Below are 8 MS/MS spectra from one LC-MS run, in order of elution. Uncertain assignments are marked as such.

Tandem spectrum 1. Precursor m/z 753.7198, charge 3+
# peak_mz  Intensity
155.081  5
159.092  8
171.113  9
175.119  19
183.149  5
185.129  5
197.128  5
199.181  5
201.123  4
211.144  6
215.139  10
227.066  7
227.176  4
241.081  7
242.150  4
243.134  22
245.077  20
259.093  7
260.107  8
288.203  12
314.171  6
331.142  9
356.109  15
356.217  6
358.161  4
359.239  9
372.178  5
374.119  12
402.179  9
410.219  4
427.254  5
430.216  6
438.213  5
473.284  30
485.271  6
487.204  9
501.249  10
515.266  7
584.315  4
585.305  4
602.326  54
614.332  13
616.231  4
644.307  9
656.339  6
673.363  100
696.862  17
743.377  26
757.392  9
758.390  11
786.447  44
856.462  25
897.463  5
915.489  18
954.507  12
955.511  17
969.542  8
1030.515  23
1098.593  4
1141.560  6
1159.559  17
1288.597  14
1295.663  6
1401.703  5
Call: VAMQALEILEEDELAENALR picked at isotope +2
Match confidence: 99%
Modifications: none
Matched intensity: 80%
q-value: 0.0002
Observed mass: 2258.138 Da (M+2 peak)
Annotation:
- y1, 175.119
- y2, 288.203
- y3, 359.239
- y4, 473.284
- y5, 602.326
- y6, 673.363
- y7, 786.447
- y8, 915.489
- y9, 1030.515
- y10, 1159.559
- y11, 1288.597
- b2, 171.113
- b4, 430.216
- b5, 501.249
- b6, 614.332
- b7, 743.377
- b8, 856.462
- b9, 969.542
- b10, 1098.593
- y5-H2O, 584.315
- y5-NH3, 585.305
- y6-NH3, 656.339
- internal AL, 185.129
- internal IL-CO, 199.181
- internal LE-CO, 215.139
- internal ED-H2O, 227.066
- internal IL, 227.176
- internal EE-H2O, 241.081
- internal LE, 243.134
- internal ED, 245.077
- internal EE, 259.093
- internal MQ, 260.107
- internal ALE, 314.171
- internal AMQ, 331.142
- internal EED-H2O, 356.109
- internal LEI, 356.217
- internal DEL, 358.161
- internal LEE, 372.178
- internal EED, 374.119
- internal AMQA, 402.179
- internal ALEI, 427.254
- internal LEED, 487.204

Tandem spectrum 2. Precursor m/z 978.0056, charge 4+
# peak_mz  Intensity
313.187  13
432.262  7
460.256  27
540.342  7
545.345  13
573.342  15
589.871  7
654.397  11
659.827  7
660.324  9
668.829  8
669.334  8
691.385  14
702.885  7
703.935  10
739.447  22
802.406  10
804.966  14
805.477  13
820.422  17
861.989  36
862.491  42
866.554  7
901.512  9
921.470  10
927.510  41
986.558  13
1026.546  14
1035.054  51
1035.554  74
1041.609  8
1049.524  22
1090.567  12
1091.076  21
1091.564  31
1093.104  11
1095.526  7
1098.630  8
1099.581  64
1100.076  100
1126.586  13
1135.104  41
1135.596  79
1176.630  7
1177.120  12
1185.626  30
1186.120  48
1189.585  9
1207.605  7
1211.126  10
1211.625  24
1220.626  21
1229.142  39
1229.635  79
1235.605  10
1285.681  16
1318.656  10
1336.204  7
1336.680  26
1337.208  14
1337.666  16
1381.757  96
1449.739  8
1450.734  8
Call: VKDYNSITQWTLSTAENTMNMAVEVGRPIATPVIR picked at isotope +3
Match confidence: 99%
Modifications: none
Matched intensity: 72%
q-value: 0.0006
Observed mass: 3907.993 Da (M+3 peak)
Annotation:
- y8, 866.554
- y10²⁺, 540.342
- y11²⁺, 589.871
- y12²⁺, 654.397
- y13²⁺, 703.935
- y14²⁺, 739.447
- y15²⁺, 804.966
- y16²⁺, 861.989
- y17²⁺, 927.510
- y19²⁺, 1035.054
- y20²⁺, 1099.581
- y21²⁺, 1135.104
- y22²⁺, 1185.626
- y23²⁺, 1229.142
- y24²⁺, 1285.681
- y25²⁺, 1336.204
- b7, 820.422
- b8, 921.470
- b9, 1049.524
- b10, 1235.605
- b11²⁺, 668.829
- b12, 1449.739
- y19-NH3²⁺, 1026.546
- y20-H2O²⁺, 1090.567
- y20-NH3²⁺, 1091.076
- y21-NH3²⁺, 1126.586
- y22-H2O²⁺, 1176.630
- y22-NH3²⁺, 1177.120
- y23-NH3²⁺, 1220.626
- b7-H2O, 802.406
- b11-H2O, 1318.656
- b11-H2O²⁺, 659.827
- b11-NH3²⁺, 660.324
- b11²⁺+i, 669.334
- y16²⁺+i, 862.491
- y19²⁺+i, 1035.554
- y20²⁺+i, 1100.076
- y21²⁺+i, 1135.596
- y22²⁺+i, 1186.120
- y23²⁺+i, 1229.635
- b12+i, 1450.734

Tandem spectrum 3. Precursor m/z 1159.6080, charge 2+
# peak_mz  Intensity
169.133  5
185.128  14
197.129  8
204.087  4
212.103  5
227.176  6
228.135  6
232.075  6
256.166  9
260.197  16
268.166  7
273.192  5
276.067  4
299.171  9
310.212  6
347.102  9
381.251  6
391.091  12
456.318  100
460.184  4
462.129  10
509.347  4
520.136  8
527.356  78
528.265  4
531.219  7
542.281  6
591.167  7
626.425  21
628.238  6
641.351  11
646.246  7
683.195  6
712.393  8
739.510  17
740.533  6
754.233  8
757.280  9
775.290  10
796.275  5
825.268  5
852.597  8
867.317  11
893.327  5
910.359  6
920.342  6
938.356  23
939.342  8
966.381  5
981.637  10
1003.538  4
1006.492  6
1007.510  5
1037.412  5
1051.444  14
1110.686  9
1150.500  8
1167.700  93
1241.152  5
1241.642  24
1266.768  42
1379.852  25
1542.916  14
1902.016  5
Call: ALAC[Carbamidomethyl]DDEYLVGEEILVAPVIK picked at isotope +1
Match confidence: 99%
Modifications: carbamidomethylation on C4
Matched intensity: 78%
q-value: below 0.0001
Observed mass: 2317.201 Da (M+1 peak)
Annotation:
- y2, 260.197
- y4, 456.318
- y5, 527.356
- y6, 626.425
- y7, 739.510
- y8, 852.597
- y9, 981.637
- y10, 1110.686
- y11, 1167.700
- y12, 1266.768
- y13, 1379.852
- y14, 1542.916
- y17, 1902.016
- b2, 185.128
- b3, 256.166
- b5, 531.219
- b6, 646.246
- b7, 775.290
- b8, 938.356
- b9, 1051.444
- b10, 1150.500
- b6-H2O, 628.238
- b7-H2O, 757.280
- b8-H2O, 920.342
- a8, 910.359
- internal PV-CO, 169.133
- internal PV, 197.129
- internal IL, 227.176
- internal AC[Carbamidomethyl], 232.075
- internal VAP, 268.166
- internal C[Carbamidomethyl]D, 276.067
- internal PVI, 310.212
- internal AC[Carbamidomethyl]D, 347.102
- internal LVAP, 381.251
- internal C[Carbamidomethyl]DD, 391.091
- internal LAC[Carbamidomethyl]D, 460.184
- internal AC[Carbamidomethyl]DD, 462.129
- internal C[Carbamidomethyl]DDE, 520.136

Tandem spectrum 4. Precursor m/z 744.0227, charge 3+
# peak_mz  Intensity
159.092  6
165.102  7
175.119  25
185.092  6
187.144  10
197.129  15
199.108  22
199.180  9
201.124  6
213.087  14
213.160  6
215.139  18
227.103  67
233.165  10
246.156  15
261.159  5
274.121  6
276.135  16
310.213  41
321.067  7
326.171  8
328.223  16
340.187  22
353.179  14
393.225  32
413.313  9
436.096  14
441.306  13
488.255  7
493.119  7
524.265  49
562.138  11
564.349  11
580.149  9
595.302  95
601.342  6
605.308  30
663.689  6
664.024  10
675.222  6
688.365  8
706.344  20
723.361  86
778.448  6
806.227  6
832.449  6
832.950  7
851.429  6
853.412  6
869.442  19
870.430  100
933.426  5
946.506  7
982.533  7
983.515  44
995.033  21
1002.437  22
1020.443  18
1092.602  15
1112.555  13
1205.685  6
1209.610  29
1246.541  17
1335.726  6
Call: ITLIC[Carbamidomethyl]C[Carbamidomethyl]DGSPELFQAMFAR picked at isotope +1
Match confidence: 99%
Modifications: carbamidomethylation on C5 and carbamidomethylation on C6
Matched intensity: 76%
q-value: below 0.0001
Observed mass: 2229.046 Da (M+1 peak)
Annotation:
- y1, 175.119
- y2, 246.156
- y3, 393.225
- y4, 524.265
- y5, 595.302
- y6, 723.361
- y7, 870.430
- y8, 983.515
- y9, 1112.555
- y10, 1209.610
- y10²⁺, 605.308
- b2, 215.139
- b3, 328.223
- b4, 441.306
- b5, 601.342
- b9, 1020.443
- b11, 1246.541
- b2-H2O, 197.129
- b3-H2O, 310.213
- b9-H2O, 1002.437
- a2, 187.144
- a4, 413.313
- internal SP, 185.092
- internal PE-CO, 199.108
- internal PE, 227.103
- internal LF-CO, 233.165
- internal LF, 261.159
- internal IC[Carbamidomethyl], 274.121
- internal FQ, 276.135
- internal C[Carbamidomethyl]C[Carbamidomethyl], 321.067
- internal PEL, 340.187
- internal C[Carbamidomethyl]C[Carbamidomethyl]D, 436.096
- internal TLIC[Carbamidomethyl], 488.255
- internal C[Carbamidomethyl]C[Carbamidomethyl]DG, 493.119

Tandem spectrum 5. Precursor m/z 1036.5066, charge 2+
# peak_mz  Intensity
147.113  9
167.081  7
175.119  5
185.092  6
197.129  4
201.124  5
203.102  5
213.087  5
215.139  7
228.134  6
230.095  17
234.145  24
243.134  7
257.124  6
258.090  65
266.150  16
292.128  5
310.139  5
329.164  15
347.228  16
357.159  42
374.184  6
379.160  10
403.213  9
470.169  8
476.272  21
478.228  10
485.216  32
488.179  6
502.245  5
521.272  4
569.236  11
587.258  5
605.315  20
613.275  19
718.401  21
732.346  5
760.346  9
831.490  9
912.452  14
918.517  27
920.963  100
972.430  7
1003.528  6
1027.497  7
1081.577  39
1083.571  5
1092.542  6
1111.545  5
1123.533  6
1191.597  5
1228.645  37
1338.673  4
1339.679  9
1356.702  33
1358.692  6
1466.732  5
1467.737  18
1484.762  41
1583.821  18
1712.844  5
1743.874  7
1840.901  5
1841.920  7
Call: ETPC[Carbamidomethyl]VQQFYSLLEELSK picked at isotope +1
Match confidence: 99%
Modifications: carbamidomethylation on C4
Matched intensity: 83%
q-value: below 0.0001
Observed mass: 2070.999 Da (M+1 peak)
Annotation:
- y1, 147.113
- y2, 234.145
- y3, 347.228
- y4, 476.272
- y5, 605.315
- y6, 718.401
- y7, 831.490
- y8, 918.517
- y9, 1081.577
- y10, 1228.645
- y11, 1356.702
- y12, 1484.762
- y13, 1583.821
- y14, 1743.874
- y15, 1840.901
- y15²⁺, 920.963
- b4, 488.179
- b5, 587.258
- y11-H2O, 1338.673
- y11-NH3, 1339.679
- y12-H2O, 1466.732
- y12-NH3, 1467.737
- y15-NH3²⁺, 912.452
- b2-H2O, 213.087
- b3-H2O, 310.139
- b4-H2O, 470.169
- b5-H2O, 569.236
- b8-H2O, 972.430
- a2, 203.102
- prec-NH3²⁺, 1027.497
- internal SL, 201.124
- internal LE-CO, 215.139
- internal VQ, 228.134
- internal PC[Carbamidomethyl]-CO, 230.095
- internal LE, 243.134
- internal QQ, 257.124
- internal PC[Carbamidomethyl], 258.090
- internal PC[Carbamidomethyl]V, 357.159
- internal PC[Carbamidomethyl]VQ, 485.216
- internal PC[Carbamidomethyl]VQQ, 613.275
- internal PC[Carbamidomethyl]VQQF, 760.346
- y15+i, 1841.920

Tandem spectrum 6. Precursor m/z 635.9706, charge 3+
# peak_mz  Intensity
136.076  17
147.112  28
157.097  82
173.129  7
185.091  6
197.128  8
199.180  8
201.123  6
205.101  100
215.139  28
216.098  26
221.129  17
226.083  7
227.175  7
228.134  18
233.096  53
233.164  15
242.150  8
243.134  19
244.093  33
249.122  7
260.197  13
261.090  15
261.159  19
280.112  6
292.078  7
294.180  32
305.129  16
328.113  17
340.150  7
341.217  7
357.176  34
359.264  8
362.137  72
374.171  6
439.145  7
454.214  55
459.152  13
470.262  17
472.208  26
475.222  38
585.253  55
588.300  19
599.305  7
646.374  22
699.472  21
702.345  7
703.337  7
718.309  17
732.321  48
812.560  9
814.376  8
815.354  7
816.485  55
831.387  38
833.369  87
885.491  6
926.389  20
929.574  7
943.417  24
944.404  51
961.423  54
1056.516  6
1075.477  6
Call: TMEILNELQTFMC[Carbamidomethyl]FK picked at isotope +1
Match confidence: 99%
Modifications: carbamidomethylation on C13
Matched intensity: 72%
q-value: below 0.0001
Observed mass: 1904.890 Da (M+1 peak)
Annotation:
- y1, 147.112
- y2, 294.180
- y3, 454.214
- y4, 585.253
- y5, 732.321
- y6, 833.369
- y7, 961.423
- b2, 233.096
- b3, 362.137
- b4, 475.222
- b5, 588.300
- b6, 702.345
- b7, 831.387
- y6-H2O, 815.354
- y7-H2O, 943.417
- y7-NH3, 944.404
- y7-H2O²⁺, 472.208
- y8-H2O, 1056.516
- b7-NH3, 814.376
- a2, 205.101
- internal IL-CO, 199.180
- internal EI-CO, 215.139
- internal NE-CO, 216.098
- internal TF-CO, 221.129
- internal NE-H2O, 226.083
- internal IL, 227.175
- internal LN, 228.134
- internal LQ, 242.150
- internal EI, 243.134
- internal NE, 244.093
- internal TF, 249.122
- internal ME, 261.090
- internal MC[Carbamidomethyl], 292.078
- internal ILN, 341.217
- internal LNE, 357.176
- internal MEI, 374.171
- internal FMC[Carbamidomethyl], 439.145
- internal EILN, 470.262

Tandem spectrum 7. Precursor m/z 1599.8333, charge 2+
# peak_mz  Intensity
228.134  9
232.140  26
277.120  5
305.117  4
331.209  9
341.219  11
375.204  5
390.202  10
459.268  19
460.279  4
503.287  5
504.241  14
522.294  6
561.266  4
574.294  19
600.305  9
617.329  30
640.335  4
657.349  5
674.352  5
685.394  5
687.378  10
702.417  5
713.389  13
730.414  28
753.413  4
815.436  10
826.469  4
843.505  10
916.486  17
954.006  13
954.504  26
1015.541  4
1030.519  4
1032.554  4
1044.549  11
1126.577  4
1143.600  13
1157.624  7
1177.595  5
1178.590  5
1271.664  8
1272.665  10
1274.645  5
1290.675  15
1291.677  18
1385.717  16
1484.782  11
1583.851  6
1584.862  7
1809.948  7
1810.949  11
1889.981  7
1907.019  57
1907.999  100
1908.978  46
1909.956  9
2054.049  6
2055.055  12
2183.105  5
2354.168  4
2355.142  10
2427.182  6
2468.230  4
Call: INLFEILGDQFPPEVVNNLQTQIDQVGR picked at isotope +2
Match confidence: 98%
Modifications: none
Matched intensity: 87%
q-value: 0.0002
Observed mass: 3197.652 Da (M+2 peak)
Annotation:
- y2, 232.140
- y3, 331.209
- y4, 459.268
- y5, 574.294
- y6, 687.378
- y7, 815.436
- y8, 916.486
- y9, 1044.549
- y10, 1157.624
- y11, 1271.664
- y12, 1385.717
- y14, 1583.851
- y16, 1809.948
- y17, 1907.019
- y17²⁺, 954.006
- y18, 2054.049
- y21, 2354.168
- y21²⁺, 1177.595
- b2, 228.134
- b3, 341.219
- b5, 617.329
- b6, 730.414
- b7, 843.505
- b9, 1015.541
- b10, 1143.600
- b11, 1290.675
- b13, 1484.782
- y17-NH3, 1889.981
- b5-NH3, 600.305
- b6-NH3, 713.389
- b7-NH3, 826.469
- b10-NH3, 1126.577
- b11-H2O, 1272.665
- b17-H2O, 1907.999
- b17-NH3, 1908.978
- a6, 702.417
- internal FE, 277.120
- internal NLF, 375.204
- internal LFE, 390.202
- internal LFEI, 503.287
- internal PPEVV, 522.294
- y17²⁺+i, 954.504
- b11+i, 1291.677
- y14+i, 1584.862
- y16+i, 1810.949
- y18+i, 2055.055

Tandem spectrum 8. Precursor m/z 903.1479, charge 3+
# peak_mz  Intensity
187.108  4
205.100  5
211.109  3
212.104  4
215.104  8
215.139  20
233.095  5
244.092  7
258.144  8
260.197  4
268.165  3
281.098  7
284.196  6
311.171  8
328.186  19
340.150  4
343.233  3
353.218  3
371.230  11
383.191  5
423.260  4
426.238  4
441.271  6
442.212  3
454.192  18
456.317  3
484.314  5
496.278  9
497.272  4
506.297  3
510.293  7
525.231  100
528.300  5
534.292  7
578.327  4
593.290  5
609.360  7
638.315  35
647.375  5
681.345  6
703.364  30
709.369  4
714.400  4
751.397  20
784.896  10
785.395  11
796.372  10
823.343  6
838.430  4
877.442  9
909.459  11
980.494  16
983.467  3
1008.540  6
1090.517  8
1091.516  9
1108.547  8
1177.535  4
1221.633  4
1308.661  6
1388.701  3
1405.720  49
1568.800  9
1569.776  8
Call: QVENALLSGLLYPSLQALDEEYLK picked at isotope +1
Match confidence: 75%
Could also be: Q[Deamidated]VENALLSGLLYPSLQALDEEYLK, 10%
Observed mass: 2706.422 Da (M+1 peak)
Annotation (best match):
- y2, 260.197
- y3, 423.260
- y5, 681.345
- y6, 796.372
- y7, 909.459
- y8, 980.494
- y9, 1108.547
- y10, 1221.633
- y11, 1308.661
- y12, 1405.720
- y12²⁺, 703.364
- y13²⁺, 784.896
- y4-H2O, 534.292
- y9-NH3, 1091.516
- y12-NH3, 1388.701
- b2-NH3, 211.109
- b3-NH3, 340.150
- b4-NH3, 454.192
- b5-NH3, 525.231
- b6-NH3, 638.315
- b7-NH3, 751.397
- b8-NH3, 838.430
- b10-NH3, 1008.540
- internal EN, 244.092
- internal LSG, 258.144
- internal GLL, 284.196
- internal LLSG, 371.230
- internal PSLQA, 497.272
- y13²⁺+i, 785.395

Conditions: The sample was prepared from Psylliodes chrysocephalus. Recorded for this sample: material: whole body, adult females (pool of 4). Enzyme used for proteolysis: trypsin. The instrument was Q Exactive, and the fragmentation method was HCD.